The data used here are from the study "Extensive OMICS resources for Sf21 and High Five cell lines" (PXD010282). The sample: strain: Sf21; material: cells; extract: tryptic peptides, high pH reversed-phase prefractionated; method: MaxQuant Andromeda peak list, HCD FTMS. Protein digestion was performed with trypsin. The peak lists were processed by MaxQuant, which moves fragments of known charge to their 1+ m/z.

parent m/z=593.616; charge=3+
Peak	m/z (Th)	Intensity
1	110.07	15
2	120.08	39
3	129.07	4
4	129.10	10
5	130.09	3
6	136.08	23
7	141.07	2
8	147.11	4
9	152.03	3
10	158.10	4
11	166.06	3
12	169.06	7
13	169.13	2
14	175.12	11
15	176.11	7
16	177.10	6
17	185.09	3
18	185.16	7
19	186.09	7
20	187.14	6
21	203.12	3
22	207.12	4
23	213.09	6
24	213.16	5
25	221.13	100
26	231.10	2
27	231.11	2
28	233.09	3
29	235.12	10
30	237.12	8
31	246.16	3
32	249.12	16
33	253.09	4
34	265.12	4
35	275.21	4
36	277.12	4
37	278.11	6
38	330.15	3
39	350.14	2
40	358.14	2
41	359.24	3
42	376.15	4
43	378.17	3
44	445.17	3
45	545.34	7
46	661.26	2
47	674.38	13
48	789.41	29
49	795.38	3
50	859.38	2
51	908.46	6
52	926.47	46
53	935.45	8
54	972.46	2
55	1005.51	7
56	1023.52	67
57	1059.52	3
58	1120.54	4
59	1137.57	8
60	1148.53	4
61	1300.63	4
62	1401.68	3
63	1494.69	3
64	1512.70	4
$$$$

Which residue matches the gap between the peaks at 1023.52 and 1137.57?
A gap of 114.05 fits asparagine (N), residue mass 114.04.

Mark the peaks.
ion	m/z
y1 +R	175.12
y2 +A	246.16
y3 +I	359.24
y5 +SV	545.34
y6 +E	674.38
y7 +D	789.41
y8 +H	926.47
y9 +P	1023.52
y10 +N	1137.57
y11 +Y	1300.63
y12 +T	1401.68
b2 +TF	249.12
b3 +E	378.17
y1-NH3	158.10
y8-H2O	908.46
y9-H2O	1005.51
y10-NH3	1120.54
y13-H2O	1512.70
b2-H2O	231.11
a2	221.13
int. VI-CO	185.16
int. PH-CO	207.12
int. ET-H2O	213.09
int. VI	213.16
int. ET	231.10
int. PH	235.12
int. TY-CO	237.12
int. HD	253.09
int. TY	265.12
int. FE	277.12
int. YN	278.11
int. PHD	350.14
Imm-H	110.07
Imm-F	120.08
Imm-Y	136.08

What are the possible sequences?
1. TFETYNPHDESVIAR (0.99)